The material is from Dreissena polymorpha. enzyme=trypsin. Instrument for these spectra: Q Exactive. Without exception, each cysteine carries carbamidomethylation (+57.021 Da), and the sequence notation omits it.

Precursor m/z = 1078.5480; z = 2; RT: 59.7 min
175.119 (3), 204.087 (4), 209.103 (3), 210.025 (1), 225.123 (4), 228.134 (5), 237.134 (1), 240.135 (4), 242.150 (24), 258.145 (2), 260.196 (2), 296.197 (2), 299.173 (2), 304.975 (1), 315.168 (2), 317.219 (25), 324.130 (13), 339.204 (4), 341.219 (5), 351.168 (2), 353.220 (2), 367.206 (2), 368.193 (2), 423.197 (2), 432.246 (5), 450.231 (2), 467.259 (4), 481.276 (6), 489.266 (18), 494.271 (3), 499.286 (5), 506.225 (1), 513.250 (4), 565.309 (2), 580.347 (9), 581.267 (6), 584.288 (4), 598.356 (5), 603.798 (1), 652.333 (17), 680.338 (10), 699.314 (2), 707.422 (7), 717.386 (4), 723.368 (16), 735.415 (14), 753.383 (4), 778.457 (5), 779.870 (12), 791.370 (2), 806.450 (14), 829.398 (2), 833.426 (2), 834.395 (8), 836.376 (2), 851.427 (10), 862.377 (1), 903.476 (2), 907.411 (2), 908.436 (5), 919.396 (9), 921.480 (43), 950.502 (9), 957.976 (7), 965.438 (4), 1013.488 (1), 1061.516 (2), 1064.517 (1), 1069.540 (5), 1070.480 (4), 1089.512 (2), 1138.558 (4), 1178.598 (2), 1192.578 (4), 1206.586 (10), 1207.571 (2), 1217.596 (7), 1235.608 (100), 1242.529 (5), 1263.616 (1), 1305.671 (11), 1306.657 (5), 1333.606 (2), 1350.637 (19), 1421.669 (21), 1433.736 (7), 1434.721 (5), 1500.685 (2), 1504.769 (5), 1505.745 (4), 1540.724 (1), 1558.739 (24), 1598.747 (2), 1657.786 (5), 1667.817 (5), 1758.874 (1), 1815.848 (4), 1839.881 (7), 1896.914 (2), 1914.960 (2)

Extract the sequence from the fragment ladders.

Precursor m/z = 1078.5480, charge = 2+, neutral mass = 2155.081 Da.

y ladder, read from the C-terminal end, beginning with water plus a proton (19.018):
y2 260.196: +241.178 = possibly K + L/I
y3 317.219: +57.023 = G
y4 432.246: +115.027 = D
y5 489.266: +57.020 = G
y6 652.333: +163.067 = Y
y7 723.368: +71.035 = A
y8 851.427: +128.059 = Q
y9 950.502: +99.075 = V
y11 1138.558: +188.056 = possibly G + M
y12 1235.608: +97.050 = P
y13 1350.637: +115.029 = D
y14 1421.669: +71.032 = A
y15 1558.739: +137.070 = H
y17 1758.874: +200.135 = possibly L/I + S, or T + V
y? 1914.960: +156.086 = possibly R, or G + V
Subtracting the last y ion from MH+: 241.13 = possibly L/I + Q

b series, N-terminal residue first, counted from a proton (1.007):
b2 242.150: +241.143 = possibly L/I + Q
b3 341.219: +99.069 = V
b5 499.286: +158.067 = possibly A + S, or G + T
b6 598.356: +99.070 = V
b7 735.415: +137.059 = H
b8 806.450: +71.035 = A
b9 921.480: +115.030 = D
b? 1206.586: +285.106 = an open gap
b? 1305.671: +99.085 = V
b? 1433.736: +128.065 = Q
b? 1504.769: +71.033 = A
b? 1667.817: +163.048 = Y
b? 1839.881: +172.064 = possibly D + G
b? 1896.914: +57.033 = G
MH+ - H2O - last b ion: 241.16 = possibly K + L/I

Between the cleavages of b 341.219 and y 1758.874, by the precursor mass: 57.00 = G
Between the cleavages of b 499.286 and y 1758.874, by the precursor mass: 101.06 = T

Combined: [241.143]VGTVHADP[188.056]VQAYGDG[241.178]. These steps give only the mass of each gap.

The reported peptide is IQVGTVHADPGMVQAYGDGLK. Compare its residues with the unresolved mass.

The gap of 241.143 is IQ, calculated 241.143.
The gap of 188.056 is GM, calculated 188.062.
The gap of 241.178 is LK, calculated 241.179.
Its calculated mass is 2155.073 Da, and the precursor gives 2155.081.

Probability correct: 99%
What each peak is: {"260.196": "y2+", "317.219": "y3+", "432.246": "y4+", "489.266": "y5+", "652.333": "y6+", "723.368": "y7+", "851.427": "y8+", "950.502": "y9+", "1138.558": "y11+", "1235.608": "y12+", "1350.637": "y13+", "1421.669": "y14+", "1558.739": "y15+", "779.870": "y15++", "1657.786": "y16+", "829.398": "y16++", "1758.874": "y17+", "1815.848": "y18+", "908.436": "y18++", "1914.960": "y19+", "957.976": "y19++", "242.150": "b2+", "341.219": "b3+", "499.286": "b5+", "598.356": "b6+", "735.415": "b7+", "806.450": "b8+", "921.480": "b9+", "1206.586": "b12+", "603.798": "b12++", "1305.671": "b13+", "1433.736": "b14+", "1504.769": "b15+", "1667.817": "b16+", "1839.881": "b18+", "1896.914": "b19+", "833.426": "y8-H2O+", "834.395": "y8-NH3+", "1064.517": "y10-NH3+", "1217.596": "y12-H2O+", "1333.606": "y13-NH3+", "1540.724": "y15-H2O+", "1013.488": "y20-NH3++", "225.123": "b2-NH3+", "481.276": "b5-H2O+", "580.347": "b6-H2O+", "903.476": "b9-H2O+", "707.422": "a7+", "778.457": "a8+", "1178.598": "a12+", "1069.540": "precursor-H2O++", "209.103": "int(HA)", "228.134": "int(QV)", "237.134": "int(VH)", "240.135": "int(VGT-H2O)", "258.145": "int(VGT)", "299.173": "int(VQA)", "324.130": "int(HAD)", "423.197": "int(VHAD)", "513.250": "int(PGMVQ)", "584.288": "int(PGMVQA)"}